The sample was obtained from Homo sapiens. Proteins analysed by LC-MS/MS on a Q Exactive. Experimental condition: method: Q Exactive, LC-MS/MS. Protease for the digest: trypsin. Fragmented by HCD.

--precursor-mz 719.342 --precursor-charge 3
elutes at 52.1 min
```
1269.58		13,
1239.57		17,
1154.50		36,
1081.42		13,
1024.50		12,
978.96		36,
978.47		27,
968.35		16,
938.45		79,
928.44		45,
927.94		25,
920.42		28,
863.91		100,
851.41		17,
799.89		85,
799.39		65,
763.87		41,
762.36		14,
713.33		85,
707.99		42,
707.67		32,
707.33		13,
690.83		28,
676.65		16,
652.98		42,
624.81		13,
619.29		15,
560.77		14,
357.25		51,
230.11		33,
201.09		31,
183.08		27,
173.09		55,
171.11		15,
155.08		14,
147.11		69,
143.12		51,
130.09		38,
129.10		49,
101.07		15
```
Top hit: EATQEAFMKRAMANC(+57.02)QAAK [secure, 99%]
Molecular formula: C88H146N28O29S3 | Matched intensity: 61% | Source protein: Fructose-bisphosphate aldolase B (ALDOB, P05062) | Position in protein: 322-340 | Species: Homo sapiens | Measured neutral mass: 2155.004 Da | Order not fixed by the main ion series: E1-A2, F7-M8, R10-M12, A13-A18
Peak annotations:
Q immonium	101.07
y1-H2O	129.10
y1-NH3	130.09
y1	147.11
a2	173.09
b2-H2O	183.08
b2	201.09
internal-TQ	230.11
y10++	560.77
y11++	624.81
precursor-H2O+++	713.33
y7	762.36
y13++	763.87
y14++	799.39
y14++ iso1	799.89
y15++	863.91
y16++	927.94
y16++ iso1	928.44
y17++	978.47
y17++ iso1	978.96